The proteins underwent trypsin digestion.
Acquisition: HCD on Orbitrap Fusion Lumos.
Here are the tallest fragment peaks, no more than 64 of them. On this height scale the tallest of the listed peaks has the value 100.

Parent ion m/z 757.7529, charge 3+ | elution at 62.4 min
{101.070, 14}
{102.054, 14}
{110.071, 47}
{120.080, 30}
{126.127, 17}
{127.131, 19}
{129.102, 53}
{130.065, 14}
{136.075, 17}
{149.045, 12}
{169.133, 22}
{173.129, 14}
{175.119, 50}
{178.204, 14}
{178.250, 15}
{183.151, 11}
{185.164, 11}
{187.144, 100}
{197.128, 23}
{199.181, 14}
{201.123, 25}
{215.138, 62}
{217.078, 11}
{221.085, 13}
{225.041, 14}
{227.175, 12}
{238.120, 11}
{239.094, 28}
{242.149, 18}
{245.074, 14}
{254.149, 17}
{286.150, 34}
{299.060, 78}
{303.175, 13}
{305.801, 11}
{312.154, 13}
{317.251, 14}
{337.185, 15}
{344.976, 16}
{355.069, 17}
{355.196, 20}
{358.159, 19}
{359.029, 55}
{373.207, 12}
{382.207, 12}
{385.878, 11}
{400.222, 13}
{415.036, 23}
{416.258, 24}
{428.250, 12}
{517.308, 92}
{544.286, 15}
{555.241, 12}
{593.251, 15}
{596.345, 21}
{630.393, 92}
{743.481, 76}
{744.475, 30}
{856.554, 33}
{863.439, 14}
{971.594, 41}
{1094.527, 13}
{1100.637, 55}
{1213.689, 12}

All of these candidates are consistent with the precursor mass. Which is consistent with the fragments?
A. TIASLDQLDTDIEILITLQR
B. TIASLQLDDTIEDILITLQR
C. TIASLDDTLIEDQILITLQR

TIASLQLDDTIEDILITLQR, listed as B. Matched b and y fragment ions: 9 for A, 11 for B and 9 for C.

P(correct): 0.99
Fragment ions: {"101.070": "Q immonium", "102.054": "E immonium", "173.129": "internal SL-CO", "175.119": "y(1)", "187.144": "a(2)", "197.128": "b(2)-H2O", "199.181": "internal IL-CO", "201.123": "internal SL", "215.138": "b(2)", "227.175": "internal IL", "242.149": "internal LQ", "245.074": "internal ED", "286.150": "y(2)-NH3", "303.175": "y(2)", "355.196": "b(4)-H2O", "358.159": "internal IED", "373.207": "b(4)", "416.258": "y(3)", "517.308": "y(4)", "596.345": "b(6)-H2O", "630.393": "y(5)", "743.481": "y(6)", "856.554": "y(7)", "971.594": "y(8)", "1100.637": "y(9)"}